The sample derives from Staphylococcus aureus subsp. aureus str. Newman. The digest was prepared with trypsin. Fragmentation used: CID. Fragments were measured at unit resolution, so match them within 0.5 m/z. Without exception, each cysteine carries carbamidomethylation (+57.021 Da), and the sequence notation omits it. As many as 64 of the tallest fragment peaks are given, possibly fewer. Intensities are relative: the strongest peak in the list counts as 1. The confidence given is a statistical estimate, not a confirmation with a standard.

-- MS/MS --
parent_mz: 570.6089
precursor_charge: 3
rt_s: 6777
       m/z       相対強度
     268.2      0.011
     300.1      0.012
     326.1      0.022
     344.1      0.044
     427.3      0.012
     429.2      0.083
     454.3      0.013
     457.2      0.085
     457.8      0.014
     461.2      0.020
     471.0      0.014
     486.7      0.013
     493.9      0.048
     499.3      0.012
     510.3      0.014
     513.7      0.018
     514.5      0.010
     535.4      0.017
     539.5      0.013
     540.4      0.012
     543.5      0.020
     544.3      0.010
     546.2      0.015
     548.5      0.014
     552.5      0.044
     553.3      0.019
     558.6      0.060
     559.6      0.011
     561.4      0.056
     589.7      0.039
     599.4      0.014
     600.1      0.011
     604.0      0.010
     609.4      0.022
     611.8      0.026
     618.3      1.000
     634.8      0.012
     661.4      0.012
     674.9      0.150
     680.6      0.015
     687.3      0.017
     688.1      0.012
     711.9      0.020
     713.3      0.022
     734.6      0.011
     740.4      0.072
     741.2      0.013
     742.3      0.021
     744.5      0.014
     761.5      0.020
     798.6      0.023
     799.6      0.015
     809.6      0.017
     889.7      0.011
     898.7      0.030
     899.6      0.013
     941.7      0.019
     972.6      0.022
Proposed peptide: ETMIGSMAYYISHAK(+8)
Conf.: 90%
Modifications: a heavy SILAC label on K15
Calculated monoisotopic mass: 1708.8044 Da
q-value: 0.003
Source protein: Methylenetetrahydrofolate--tRNA-(uracil-5-)-methyltransferase TrmFO (trmFO, A6QGF1)
Residues: 374-388
Species: Staphylococcus aureus
Order not shown by the fragments: E1-T2, S6-K15
Ion assignments: 344.1 b3-H2O; 457.2 b4-H2O; 589.7 y10++; 609.4 y11-H2O++; 618.3 y11++; 674.9 y12++; 740.4 y13++